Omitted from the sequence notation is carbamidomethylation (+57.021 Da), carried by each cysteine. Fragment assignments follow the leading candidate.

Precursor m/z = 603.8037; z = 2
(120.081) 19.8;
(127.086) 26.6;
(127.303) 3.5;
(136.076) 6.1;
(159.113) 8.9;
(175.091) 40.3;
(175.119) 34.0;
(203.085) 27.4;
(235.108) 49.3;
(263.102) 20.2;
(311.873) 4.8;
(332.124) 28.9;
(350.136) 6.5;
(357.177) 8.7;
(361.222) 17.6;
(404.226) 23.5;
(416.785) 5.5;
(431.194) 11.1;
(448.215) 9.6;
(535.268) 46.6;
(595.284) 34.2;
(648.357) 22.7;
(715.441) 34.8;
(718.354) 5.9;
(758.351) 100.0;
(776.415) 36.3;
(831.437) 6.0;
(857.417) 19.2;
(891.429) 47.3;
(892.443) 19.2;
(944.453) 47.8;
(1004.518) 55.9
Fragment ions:
y1 +R	175.12
y4 +GTA	404.23
y5 +M	535.27
y6 +L	648.36
y7 +Q	776.42
y8 +D	891.43
y9 +L	1004.52
b2 +AM	203.09
b4 +LD	431.19
a2	175.09
parent-NH3^2	595.28
internal LDQ	357.18
Peptide: AMLDQLMGTAR [confident, 99%]
PTMs: none | Chemical formula: C49H87N15O16S2 | Calculated monoisotopic mass: 1205.5897 Da | Share of listed intensity explained: 47% | Bonds covered: 7 of 10 | Residues whose order the peaks leave open: A1-M2, G8-A10

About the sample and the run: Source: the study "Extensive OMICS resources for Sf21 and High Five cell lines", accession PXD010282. Species listed for the study: Spodoptera frugiperda and Trichoplusia ni. Experimental condition: strain: High Five; material: cells; extract: tryptic peptides, high pH reversed-phase prefractionated; method: MaxQuant Andromeda peak list, HCD FTMS. The proteins had been digested by trypsin. Processing: isotope clusters collapsed and converted to charge 1; other peaks left as measured.